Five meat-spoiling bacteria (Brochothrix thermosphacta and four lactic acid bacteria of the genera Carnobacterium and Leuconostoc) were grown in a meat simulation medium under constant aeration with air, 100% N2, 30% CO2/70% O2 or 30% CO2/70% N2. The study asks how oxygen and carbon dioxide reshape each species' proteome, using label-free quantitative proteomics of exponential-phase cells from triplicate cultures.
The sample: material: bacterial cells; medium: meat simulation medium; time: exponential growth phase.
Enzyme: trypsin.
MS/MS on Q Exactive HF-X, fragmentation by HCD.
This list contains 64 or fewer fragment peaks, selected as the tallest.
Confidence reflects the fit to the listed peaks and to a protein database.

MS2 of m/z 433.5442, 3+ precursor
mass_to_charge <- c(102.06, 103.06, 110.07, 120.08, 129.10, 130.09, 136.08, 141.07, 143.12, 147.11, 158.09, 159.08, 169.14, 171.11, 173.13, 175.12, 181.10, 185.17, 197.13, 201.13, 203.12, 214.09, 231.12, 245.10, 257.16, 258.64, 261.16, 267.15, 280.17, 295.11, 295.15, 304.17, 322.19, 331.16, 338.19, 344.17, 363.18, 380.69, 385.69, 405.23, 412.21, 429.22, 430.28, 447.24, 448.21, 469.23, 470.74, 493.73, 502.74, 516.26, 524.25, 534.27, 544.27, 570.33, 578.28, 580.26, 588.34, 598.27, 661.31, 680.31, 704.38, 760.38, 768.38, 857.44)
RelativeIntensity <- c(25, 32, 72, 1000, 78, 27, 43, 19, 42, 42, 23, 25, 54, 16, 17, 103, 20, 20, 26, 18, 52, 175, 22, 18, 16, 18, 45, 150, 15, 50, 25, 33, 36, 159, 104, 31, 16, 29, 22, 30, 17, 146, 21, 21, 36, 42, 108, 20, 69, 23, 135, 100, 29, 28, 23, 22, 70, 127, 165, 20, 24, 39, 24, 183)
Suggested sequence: FFM(+15.99)PVHGEYR
Assignment confidence: 99%
Molecular formula: C61H83N15O15S
Precursor error: +14.9 ppm
Matched intensity: 66%
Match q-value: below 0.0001
Measured neutral mass: 1297.611 Da
Order not fixed by the main ion series: G7-E8
Interpreted peaks: 120.08: imm(F), 857.44: y7, 661.31: y5, 331.16: y5++, 267.15: a2, 429.22: y7++, 524.25: y4, 470.74: y8-CH4SO++, 338.19: y2, 175.12: y1, 110.07: imm(H), 502.74: y8++, 169.14: internal PV-CO, 295.11: internal FM(+15.99), 136.08: imm(Y), 760.38: y6, 344.17: internal M(+15.99)PV, 380.69: y6++, 197.13: internal PV, 102.06: imm(E), 295.15: b2, 158.09: y1-NH3, 493.73: y8-H2O++, 245.10: internal M(+15.99)P, 412.21: precursor-CH4SO+++
Apparently also in the isolation window: KTTVTGIEM(+15.99)FR [z=3] - 322.19: y2, 469.23: y3, 588.34: b6, 598.27: y4, 768.38: y6